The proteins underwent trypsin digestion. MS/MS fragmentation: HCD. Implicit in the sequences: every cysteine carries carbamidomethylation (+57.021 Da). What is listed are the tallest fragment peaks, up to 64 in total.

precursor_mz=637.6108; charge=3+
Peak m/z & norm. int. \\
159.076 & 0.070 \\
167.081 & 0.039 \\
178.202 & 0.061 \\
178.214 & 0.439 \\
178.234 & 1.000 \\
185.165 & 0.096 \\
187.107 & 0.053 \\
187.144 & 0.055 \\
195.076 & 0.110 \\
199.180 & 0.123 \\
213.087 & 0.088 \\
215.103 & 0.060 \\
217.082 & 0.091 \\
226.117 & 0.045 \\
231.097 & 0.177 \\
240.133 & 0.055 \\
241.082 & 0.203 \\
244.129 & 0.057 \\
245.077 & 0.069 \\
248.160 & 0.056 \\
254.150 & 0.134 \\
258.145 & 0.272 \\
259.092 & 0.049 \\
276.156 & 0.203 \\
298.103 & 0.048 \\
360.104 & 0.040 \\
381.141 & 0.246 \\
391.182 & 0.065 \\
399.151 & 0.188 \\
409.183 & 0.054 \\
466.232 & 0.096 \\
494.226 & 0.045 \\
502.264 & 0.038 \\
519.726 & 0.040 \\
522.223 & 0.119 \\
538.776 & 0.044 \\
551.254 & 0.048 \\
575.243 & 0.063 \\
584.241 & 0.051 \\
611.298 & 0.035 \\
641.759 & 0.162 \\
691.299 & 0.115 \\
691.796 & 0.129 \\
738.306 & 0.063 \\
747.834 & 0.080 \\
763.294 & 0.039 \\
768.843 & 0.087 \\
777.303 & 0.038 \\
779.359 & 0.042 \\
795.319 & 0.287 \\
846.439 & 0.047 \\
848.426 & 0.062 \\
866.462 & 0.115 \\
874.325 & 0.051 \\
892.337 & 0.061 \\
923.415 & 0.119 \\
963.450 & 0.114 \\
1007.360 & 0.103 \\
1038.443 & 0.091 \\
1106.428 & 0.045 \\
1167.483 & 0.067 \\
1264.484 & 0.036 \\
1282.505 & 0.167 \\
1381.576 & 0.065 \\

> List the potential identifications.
{"EEGTLVDEDKGTDMDEK": "firm"}

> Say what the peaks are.
a2 (231.097), b2-H2O (241.082), y2-H2O (258.145), b2 (259.092), y2 (276.156), b3-H2O (298.103), int(DED) (360.104), y3 (391.182), b4-H2O (399.151), y9²⁺ (519.726), y4 (522.223), y10-H2O²⁺ (575.243), y10²⁺ (584.241), b6-H2O (611.298), y11²⁺ (641.759), y12²⁺ (691.299), y12²⁺ iso1 (691.796), y6 (738.306), y13²⁺ (747.834), y7-H2O (777.303), y7 (795.319), y8 (923.415), y9 (1038.443), y10 (1167.483), y11-H2O (1264.484), y11 (1282.505), y12 (1381.576)

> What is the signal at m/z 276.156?
m/z 276.156, ion y2, the last 2 residues (EK), charge 1+.

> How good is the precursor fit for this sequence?
Calculation gives m/z 637.6106, hence an error of +0.4 ppm.